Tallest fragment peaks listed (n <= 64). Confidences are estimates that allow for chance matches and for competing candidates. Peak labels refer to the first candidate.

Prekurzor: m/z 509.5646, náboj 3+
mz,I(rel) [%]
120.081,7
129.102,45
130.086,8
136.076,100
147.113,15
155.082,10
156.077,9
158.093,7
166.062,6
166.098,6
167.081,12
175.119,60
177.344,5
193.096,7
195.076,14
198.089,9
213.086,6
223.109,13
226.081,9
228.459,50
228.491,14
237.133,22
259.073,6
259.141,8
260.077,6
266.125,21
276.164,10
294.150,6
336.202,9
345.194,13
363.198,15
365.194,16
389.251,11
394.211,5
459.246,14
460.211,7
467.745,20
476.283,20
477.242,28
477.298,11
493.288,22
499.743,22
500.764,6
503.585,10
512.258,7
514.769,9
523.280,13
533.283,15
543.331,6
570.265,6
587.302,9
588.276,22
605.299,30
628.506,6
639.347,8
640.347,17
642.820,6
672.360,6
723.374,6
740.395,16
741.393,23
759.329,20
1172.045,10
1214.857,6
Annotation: 120.08 F immonium, 136.08 Y immonium, 158.09 y1-NH3, 175.12 y1, 259.14 y2-NH3, 266.13 b3, 276.16 y2, 294.15 y5-H2O++, 363.20 y3, 365.19 b4, 460.21 y4-NH3, 477.24 y4, 512.26 b5, 588.28 y5-NH3, 605.30 y5, 759.33 b8
Possible peptides:
#1 GAHVFSCGYQNSTR	0.99
Mods: none
Molecular formula: C64H95N21O21S
Monoisotopic mass: 1525.6732 Da
Precursor error: -0.8 ppm
Bonds covered: 9 of 13
Protein match: Transcription initiation factor TFIID subunit 2 (TAF2, Q6P1X5)
Neutral mass: 1525.672 Da

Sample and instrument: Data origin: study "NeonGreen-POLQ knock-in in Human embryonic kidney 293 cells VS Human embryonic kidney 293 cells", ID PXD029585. The sample is from Homo sapiens. Enzymatic digestion was performed using trypsin. Which instrument and fragmentation? Orbitrap Exploris 480 and HCD.